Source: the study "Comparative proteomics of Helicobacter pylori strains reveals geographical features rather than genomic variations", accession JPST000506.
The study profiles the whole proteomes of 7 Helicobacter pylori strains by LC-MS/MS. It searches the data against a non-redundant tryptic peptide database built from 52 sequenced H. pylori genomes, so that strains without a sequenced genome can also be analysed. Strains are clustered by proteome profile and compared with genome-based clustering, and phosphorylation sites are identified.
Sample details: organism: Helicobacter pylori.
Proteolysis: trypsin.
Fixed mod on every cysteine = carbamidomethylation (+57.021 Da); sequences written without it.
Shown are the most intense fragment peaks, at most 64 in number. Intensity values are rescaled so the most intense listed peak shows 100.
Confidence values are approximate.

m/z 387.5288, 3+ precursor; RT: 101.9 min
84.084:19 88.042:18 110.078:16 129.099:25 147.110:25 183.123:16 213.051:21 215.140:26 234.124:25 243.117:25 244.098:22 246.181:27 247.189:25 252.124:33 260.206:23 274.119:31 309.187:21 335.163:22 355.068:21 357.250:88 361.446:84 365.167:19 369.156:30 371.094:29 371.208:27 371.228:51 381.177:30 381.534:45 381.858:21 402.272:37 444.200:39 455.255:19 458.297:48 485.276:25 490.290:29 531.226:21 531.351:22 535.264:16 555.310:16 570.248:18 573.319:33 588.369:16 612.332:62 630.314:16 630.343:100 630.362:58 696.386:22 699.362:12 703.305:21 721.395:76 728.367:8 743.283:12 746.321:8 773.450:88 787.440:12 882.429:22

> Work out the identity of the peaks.
- 357.25: y3
- 458.30: y4
- 573.32: y5
- 630.34: y6
- 444.20: b4
- 555.31: y5-H2O
- 612.33: y6-H2O
- 699.36: y7-H2O
- 570.25: b6-H2O
- 215.14: a2
- 381.53: prec-H2O^3
- 381.86: prec-NH3^3

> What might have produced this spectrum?
#1 LENSSGDTPIK: 95%